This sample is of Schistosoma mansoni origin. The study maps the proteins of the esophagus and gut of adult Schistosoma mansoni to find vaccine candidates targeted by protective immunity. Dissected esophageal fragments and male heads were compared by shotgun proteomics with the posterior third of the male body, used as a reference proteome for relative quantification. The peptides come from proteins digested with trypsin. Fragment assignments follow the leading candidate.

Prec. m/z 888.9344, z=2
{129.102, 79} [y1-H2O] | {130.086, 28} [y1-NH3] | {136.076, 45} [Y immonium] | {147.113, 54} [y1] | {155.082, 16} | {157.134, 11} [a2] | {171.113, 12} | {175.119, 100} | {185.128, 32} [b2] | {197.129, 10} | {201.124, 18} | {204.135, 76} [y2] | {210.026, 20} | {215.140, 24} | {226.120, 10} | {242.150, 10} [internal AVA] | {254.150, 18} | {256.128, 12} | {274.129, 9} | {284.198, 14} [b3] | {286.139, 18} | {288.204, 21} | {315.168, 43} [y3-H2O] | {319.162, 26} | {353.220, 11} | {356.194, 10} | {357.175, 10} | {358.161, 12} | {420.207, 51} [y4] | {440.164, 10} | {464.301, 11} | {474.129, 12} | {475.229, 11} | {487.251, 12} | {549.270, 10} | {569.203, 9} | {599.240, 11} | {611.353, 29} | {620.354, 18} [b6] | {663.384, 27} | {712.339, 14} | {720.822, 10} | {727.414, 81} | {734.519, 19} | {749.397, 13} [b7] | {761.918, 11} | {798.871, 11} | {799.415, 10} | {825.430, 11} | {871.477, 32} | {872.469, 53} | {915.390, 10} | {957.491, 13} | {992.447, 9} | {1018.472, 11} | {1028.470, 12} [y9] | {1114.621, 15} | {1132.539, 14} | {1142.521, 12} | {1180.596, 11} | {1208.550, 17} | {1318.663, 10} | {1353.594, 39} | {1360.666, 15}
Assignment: LAVAHQEM(+15.99)QYGISEGK (highly likely)
Chemical formula: C76H121N21O26S
Error: +1.7 ppm
Bond coverage: 7 of 15
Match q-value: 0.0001
Protein match: guanylate kinase (A0A3Q0KMR2)
Protein positions: 154-169
Neutral mass: 1775.854 Da
Order not fixed by the main ion series: L1-A2, A4-Q6, M8-I12, S13-E14